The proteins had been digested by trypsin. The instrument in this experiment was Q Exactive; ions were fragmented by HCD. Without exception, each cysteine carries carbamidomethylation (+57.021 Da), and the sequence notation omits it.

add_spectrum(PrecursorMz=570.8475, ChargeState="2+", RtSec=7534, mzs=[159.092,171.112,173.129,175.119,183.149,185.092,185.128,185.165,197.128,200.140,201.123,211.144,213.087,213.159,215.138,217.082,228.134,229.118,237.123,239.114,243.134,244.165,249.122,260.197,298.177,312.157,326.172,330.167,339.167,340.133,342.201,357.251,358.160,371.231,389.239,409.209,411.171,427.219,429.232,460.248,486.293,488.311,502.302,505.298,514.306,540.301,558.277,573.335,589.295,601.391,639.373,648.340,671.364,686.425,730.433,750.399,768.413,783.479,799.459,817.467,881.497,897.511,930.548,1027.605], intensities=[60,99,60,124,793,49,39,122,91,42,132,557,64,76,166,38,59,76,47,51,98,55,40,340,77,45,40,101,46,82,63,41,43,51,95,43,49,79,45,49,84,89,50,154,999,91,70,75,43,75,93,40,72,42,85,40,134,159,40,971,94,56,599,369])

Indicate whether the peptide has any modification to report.
Nope.

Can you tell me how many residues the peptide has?
10 residues in total.

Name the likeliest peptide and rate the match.
IPLSELVEIK
Probability: 0.99
Alternative assignments: none close

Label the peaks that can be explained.
173.129 -> LS-CO internal | 183.149 -> a2 | 185.165 -> LV-CO internal | 201.123 -> LS internal | 211.144 -> b2 | 213.159 -> LV internal | 215.138 -> EL-CO internal | 217.082 -> SE internal | 229.118 -> VE internal | 243.134 -> EL internal | 260.197 -> y2 | 298.177 -> PLS internal | 312.157 -> LSE-H2O internal | 330.167 -> LSE internal | 342.201 -> ELV internal | 371.231 -> y3-H2O | 389.239 -> y3 | 427.219 -> PLSE internal | 429.232 -> SELV internal | 488.311 -> y4 | 505.298 -> y9-H2O++ | 514.306 -> y9++ | 540.301 -> b5 | 601.391 -> y5 | 639.373 -> PLSELV internal | 730.433 -> y6 | 799.459 -> y7-H2O | 817.467 -> y7 | 881.497 -> b8 | 930.548 -> y8 | 1027.605 -> y9

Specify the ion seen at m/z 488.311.
It is y4 at m/z 488.311: the last 4 residues (VEIK), charge 1+.